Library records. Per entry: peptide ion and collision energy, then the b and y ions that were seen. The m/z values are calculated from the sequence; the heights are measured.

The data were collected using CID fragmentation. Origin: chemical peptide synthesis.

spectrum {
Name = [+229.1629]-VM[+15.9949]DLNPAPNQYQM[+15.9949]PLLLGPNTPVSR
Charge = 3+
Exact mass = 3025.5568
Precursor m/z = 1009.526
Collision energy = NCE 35
M/Z	int	Ion
827.437	999	y8
986.518	573	b7
940.521	426	y9
818.428	411	b5
770.416	294	y7
1263.742	264	y12
1105.075	191	y20 2+
527.306	176	y10 2+
458.272	162	y4
1053.605	162	y10
915.481	147	b6
972.504	132	y17 2+
851.453	117	y15 2+
704.385	103	b4
1763.829	103	b13
591.301	88	b3
632.375	88	y12 2+
1021.030	88	y18 2+
1162.097	88	y21 2+
1325.672	88	b10
705.892	73	y13 2+
1166.689	73	y11
1197.614	73	b9
1616.794	73	b12
583.848	59	y11 2+
1056.549	59	y19 2+
1488.735	59	b11
1860.882	59	b14
559.320	44	y5
673.363	44	y6
1218.639	44	y22 2+
1276.152	44	y23 2+
1410.777	44	y13
361.219	29	y3
476.274	29	b2
769.922	29	y14 2+
1083.571	29	b8
1349.670	29	y24 2+
1538.836	29	y14
1701.899	29	y15
414.222	15	y8 2+
}

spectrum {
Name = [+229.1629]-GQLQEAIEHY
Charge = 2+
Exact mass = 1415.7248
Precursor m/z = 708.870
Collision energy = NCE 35
M/Z	int	Ion
618.333	999	b9 2+
1098.599	949	b8
969.557	519	b7
856.473	370	b6
319.140	270	y2
785.435	200	b5
448.183	100	y3
632.304	90	y5
656.393	90	b4
528.334	70	b3
561.267	50	y4
415.250	40	b2
761.346	20	y6
889.405	10	y7
1002.489	10	y8
}

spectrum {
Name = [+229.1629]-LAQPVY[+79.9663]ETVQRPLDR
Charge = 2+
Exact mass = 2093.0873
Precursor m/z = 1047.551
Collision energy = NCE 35
M/Z	int	Ion
960.495	999	b14 2+
984.559	859	y8
542.350	819	b3
1919.983	669	b14
1552.752	450	y12
876.427	320	y14 2+
414.291	300	b2
981.501	290	b6
1455.699	290	y11
500.283	240	y4
343.254	220	b1
1594.819	180	b11
738.471	160	b5
1438.718	160	b10
1110.543	140	b7
1751.848	120	y14
784.442	110	y6
883.511	110	y7
639.403	90	b4
1356.631	90	y10
776.880	80	y12 2+
1113.601	80	y9
1310.660	70	b9
656.384	60	y5
902.982	60	b13 2+
728.353	50	y11 2+
1211.591	40	b8
1680.811	40	y13
1804.956	40	b13
797.913	30	b11 2+
846.440	30	b12 2+
492.783	20	y8 2+
678.819	20	y10 2+
557.304	10	y9 2+
1691.872	10	b12
}

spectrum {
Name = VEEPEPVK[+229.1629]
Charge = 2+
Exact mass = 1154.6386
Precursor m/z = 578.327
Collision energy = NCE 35
M/Z	int	Ion
399.750	999	y5 2+
798.492	619	y5
376.276	609	y1
572.397	370	y3
464.271	320	y6 2+
358.161	240	b3
528.792	190	y7 2+
780.377	190	b7
229.118	150	b2
455.214	120	b4
475.344	50	y2
927.535	50	y6
351.223	30	y4 2+
584.256	30	b5
701.440	30	y4
681.309	10	b6
}